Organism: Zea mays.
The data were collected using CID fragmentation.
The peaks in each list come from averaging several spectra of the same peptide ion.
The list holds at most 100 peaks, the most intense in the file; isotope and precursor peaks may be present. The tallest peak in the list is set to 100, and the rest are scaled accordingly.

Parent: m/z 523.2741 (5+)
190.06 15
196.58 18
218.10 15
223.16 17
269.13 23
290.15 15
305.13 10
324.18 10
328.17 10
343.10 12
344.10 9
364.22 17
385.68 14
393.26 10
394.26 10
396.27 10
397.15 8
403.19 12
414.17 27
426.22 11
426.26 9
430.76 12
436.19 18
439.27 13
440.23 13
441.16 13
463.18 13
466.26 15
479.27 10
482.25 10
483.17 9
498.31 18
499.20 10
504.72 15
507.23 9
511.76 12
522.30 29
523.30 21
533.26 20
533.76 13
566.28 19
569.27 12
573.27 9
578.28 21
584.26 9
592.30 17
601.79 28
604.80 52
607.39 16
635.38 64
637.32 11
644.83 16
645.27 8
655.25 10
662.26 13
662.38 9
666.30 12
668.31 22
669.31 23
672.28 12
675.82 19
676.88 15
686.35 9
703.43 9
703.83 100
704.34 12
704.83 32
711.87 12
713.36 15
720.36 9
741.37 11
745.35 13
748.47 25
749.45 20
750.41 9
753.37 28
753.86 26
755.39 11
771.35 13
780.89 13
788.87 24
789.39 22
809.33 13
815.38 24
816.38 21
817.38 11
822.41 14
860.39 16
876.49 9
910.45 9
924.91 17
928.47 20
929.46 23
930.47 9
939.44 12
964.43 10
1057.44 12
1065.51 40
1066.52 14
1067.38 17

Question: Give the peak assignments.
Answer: 426.22 y3 +NHR, 668.31 y5 +NQ, 815.38 y6 +F, 928.47 y7 +L, 1065.51 y8 +H, 533.26 y8(2+), 601.79 y9(2+) +H, 703.83 y11(2+) +GF, 753.37 y12(2+) +V, 788.87 y13(2+) +A, 635.38 b6, 748.47 b7 +L, 876.49 b8 +Q, 269.13 y4-NH3(2+), 860.39 y14-NH3(2+), 607.39 a6, 364.22 int LLH, 533.76 y8(2+)+i, 704.34 y11(2+)+i, 753.86 y12(2+)+i, 816.38 y6+i, 817.38 y6+2i, 929.46 y7+i, 930.47 y7+2i, 1066.52 y8+i

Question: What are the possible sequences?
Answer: {"TLLHGLLQC[+57.0215]AVGFHHLFNQNHR": "99%"}